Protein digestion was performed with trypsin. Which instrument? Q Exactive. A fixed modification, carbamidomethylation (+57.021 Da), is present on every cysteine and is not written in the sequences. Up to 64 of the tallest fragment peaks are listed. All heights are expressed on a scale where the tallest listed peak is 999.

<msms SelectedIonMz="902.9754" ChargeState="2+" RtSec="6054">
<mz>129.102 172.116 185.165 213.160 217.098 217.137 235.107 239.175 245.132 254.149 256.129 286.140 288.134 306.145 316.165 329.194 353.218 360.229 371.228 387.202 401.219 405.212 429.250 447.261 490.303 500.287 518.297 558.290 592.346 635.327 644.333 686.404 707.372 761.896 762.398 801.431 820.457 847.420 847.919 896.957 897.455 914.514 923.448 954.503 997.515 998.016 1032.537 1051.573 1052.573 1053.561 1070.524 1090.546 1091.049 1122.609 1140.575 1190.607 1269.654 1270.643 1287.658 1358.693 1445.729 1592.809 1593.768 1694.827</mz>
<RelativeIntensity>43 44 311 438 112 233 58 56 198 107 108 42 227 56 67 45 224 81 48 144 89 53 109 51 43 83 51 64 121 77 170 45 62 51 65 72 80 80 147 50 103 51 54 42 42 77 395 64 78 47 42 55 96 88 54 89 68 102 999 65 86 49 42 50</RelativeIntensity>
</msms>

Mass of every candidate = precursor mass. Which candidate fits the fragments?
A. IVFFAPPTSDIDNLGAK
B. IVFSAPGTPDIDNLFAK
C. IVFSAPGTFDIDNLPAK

Candidate B, IVFSAPGTPDIDNLFAK. b and y ions matched: 4 for A, 14 for B and 11 for C.

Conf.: confident, 99%
Fragment annotation: 129.102 is y1-H2O | 185.165 is a2 | 213.160 is b2 | 217.098 is int. FS-H2O | 235.107 is int. FS | 256.129 is int. SAP | 288.134 is int. FSA-H2O | 306.145 is int. FSA | 360.229 is b3 | 405.212 is int. VFSA | 429.250 is b4-H2O | 447.261 is b4 | 490.303 is a5 | 500.287 is b5-H2O | 518.297 is b5 | 558.290 is y10-H2O 2+ | 592.346 is y5 | 635.327 is y12-H2O 2+ | 644.333 is y12 2+ | 707.372 is y6 | 820.457 is y7 | 1032.537 is y9 | 1190.607 is y11 | 1269.654 is y12-H2O | 1270.643 is y12-NH3 | 1287.658 is y12 | 1358.693 is y13 | 1445.729 is y14 | 1592.809 is y15